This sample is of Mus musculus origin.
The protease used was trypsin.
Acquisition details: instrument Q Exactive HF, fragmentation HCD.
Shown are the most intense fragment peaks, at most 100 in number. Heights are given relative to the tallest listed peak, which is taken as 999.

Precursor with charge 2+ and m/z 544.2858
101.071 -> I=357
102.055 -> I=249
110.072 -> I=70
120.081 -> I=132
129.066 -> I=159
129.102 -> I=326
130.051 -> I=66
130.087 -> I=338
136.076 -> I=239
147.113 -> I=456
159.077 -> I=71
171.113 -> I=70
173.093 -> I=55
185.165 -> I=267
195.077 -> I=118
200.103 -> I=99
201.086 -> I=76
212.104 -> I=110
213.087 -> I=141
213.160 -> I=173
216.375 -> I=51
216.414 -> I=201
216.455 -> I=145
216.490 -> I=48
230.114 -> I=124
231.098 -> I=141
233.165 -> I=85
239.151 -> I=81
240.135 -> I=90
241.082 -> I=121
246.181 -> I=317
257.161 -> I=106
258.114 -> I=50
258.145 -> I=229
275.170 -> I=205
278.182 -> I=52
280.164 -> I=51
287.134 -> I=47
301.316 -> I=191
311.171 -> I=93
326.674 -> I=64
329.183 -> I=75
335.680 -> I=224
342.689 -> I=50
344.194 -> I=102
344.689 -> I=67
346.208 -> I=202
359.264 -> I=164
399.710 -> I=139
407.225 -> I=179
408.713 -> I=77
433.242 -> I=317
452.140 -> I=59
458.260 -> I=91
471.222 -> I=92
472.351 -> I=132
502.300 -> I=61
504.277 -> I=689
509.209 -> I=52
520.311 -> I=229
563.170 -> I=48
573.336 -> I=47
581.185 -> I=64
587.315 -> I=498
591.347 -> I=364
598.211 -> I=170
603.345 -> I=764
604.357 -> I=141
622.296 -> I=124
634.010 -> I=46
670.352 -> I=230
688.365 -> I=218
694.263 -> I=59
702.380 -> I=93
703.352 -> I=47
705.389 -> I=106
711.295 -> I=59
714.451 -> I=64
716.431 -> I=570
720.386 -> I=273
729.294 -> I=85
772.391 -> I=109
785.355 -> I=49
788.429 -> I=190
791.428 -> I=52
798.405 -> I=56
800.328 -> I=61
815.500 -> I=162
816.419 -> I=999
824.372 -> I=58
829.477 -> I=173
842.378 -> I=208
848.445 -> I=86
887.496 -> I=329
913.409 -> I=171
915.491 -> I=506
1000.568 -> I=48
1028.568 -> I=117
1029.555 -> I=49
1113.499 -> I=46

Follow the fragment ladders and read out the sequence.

The neutral mass of the precursor (m/z 544.2858, 2+) is 1086.557 Da.

With water plus a proton (19.018) as the starting point, the y ladder from the C-terminus reads:
y1 147.113: +128.095 = K
y2 246.181: +99.068 = V
y3 359.264: +113.083 = L/I
y4 472.351: +113.087 = L/I
y6 714.451: +242.100 = possibly N + Q
y7 829.477: +115.026 = D
MH+ - last y ion: 258.09 = a mass that would fit E + E

These singly charged ions give only part of the sequence: [258.09 Da]D[242.100 Da]LLVK. I and L are not distinguished.

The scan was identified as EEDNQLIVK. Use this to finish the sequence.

- EE: calculated 258.085, observed 258.09
- NQ: calculated 242.102, observed 242.100
Whole peptide: calculated 1086.556 Da, measured 1086.557.

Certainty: 99%
Peaks accounted for:
* 147.113 = y1
* 101.071 = Q immonium
* 130.087 = y1-NH3
* 129.102 = y1-H2O
* 246.181 = y2
* 102.055 = a1
* 829.477 = y7
* 598.211 = b5-H2O
* 359.264 = y3
* 231.098 = a2
* 472.351 = y4
* 241.082 = b2-H2O
* 714.451 = y6
* 711.295 = b6-H2O
* 824.372 = b7-H2O
Likely co-fragmented peptide: VRTTETQVLVASAQK, charge 3, m/z 544.31; its peaks: y2 275.170, y3 346.208, y4 433.242, y5 504.277, b5 587.315, y6 603.345, b6 688.365, y7 716.431, y8 815.500, b7 816.419, b8 915.491, b9 1028.568